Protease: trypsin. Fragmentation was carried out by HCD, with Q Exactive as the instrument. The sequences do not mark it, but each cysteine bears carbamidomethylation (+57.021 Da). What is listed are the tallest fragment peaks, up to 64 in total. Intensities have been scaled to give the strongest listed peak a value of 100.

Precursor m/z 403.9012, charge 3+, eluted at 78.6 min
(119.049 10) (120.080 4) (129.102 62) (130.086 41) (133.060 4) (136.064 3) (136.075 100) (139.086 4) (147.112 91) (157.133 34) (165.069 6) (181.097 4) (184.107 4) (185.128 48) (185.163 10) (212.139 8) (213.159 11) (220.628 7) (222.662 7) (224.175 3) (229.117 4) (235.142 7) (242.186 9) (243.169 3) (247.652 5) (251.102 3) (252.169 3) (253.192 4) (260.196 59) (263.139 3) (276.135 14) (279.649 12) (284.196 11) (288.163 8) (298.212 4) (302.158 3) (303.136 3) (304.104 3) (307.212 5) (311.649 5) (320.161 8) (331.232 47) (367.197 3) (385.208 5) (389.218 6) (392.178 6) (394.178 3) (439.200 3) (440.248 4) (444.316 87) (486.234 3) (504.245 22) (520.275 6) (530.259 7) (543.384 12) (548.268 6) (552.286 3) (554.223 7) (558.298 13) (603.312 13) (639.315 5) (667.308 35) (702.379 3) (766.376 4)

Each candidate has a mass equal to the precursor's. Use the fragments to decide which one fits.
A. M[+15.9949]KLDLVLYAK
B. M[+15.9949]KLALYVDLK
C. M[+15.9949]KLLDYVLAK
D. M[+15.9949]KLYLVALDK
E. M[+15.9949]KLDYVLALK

Choice E, M[+15.9949]KLDYVLALK. In terms of matched b and y ions, the counts are 5 for A, 4 for B, 4 for C, 4 for D and 11 for E.

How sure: confident, 99%
Fragment matches:
m/z 129.102: y1-H2O
m/z 130.086: y1-NH3
m/z 136.075: imm(Y)
m/z 147.112: y1
m/z 157.133: int. LA-CO
m/z 185.128: int. LA
m/z 185.163: int. VL-CO
m/z 212.139: b2-CH4SO
m/z 213.159: int. VL
m/z 222.662: y4(2+)
m/z 229.117: int. LD
m/z 235.142: int. YV-CO
m/z 242.186: y2-H2O
m/z 243.169: y2-NH3
m/z 260.196: y2
m/z 263.139: int. YV
m/z 276.135: b2
m/z 284.196: int. VLA
m/z 298.212: int. LAL
m/z 331.232: y3
m/z 389.218: b3
m/z 392.178: int. LDY
m/z 440.248: b4-CH4SO
m/z 444.316: y4
m/z 486.234: b4-H2O
m/z 504.245: b4
m/z 520.275: int. KLDY
m/z 543.384: y5
m/z 603.312: b5-CH4SO
m/z 639.315: a5
m/z 667.308: b5
m/z 702.379: b6-CH4SO
m/z 766.376: b6